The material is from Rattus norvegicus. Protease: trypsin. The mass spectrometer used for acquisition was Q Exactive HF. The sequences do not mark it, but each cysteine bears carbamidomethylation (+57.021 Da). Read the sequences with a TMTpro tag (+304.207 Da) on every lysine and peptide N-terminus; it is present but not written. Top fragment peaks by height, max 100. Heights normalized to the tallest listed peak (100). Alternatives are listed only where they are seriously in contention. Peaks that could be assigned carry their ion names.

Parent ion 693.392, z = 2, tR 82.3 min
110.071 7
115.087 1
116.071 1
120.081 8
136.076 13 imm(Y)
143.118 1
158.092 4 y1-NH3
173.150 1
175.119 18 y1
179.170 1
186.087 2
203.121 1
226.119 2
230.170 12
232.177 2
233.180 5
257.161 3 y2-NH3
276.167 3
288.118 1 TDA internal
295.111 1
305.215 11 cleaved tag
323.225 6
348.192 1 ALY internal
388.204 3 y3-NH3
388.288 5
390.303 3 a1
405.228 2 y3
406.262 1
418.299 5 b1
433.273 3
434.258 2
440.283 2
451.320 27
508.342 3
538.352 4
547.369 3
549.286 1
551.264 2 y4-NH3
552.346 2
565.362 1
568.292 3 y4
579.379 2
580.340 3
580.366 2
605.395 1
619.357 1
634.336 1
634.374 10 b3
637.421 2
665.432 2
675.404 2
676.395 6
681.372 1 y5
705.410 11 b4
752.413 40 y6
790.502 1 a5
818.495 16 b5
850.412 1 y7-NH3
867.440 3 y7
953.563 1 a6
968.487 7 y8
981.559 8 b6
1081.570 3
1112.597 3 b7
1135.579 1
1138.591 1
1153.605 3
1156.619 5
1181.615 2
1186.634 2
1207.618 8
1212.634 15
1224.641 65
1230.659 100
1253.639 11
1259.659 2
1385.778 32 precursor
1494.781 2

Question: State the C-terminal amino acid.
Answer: That is arginine (R).

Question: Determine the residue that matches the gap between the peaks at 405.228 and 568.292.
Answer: Here the gap is 163.064, a match for tyrosine (Y) with its residue mass of 163.063.

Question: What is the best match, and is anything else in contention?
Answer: LTDALYMVR - firm, 99%

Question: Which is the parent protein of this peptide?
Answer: Carbonic anhydrase (Car7, A0A8I6AD38), residues 229 to 237; the same sequence is also encoded elsewhere (other genes: 1).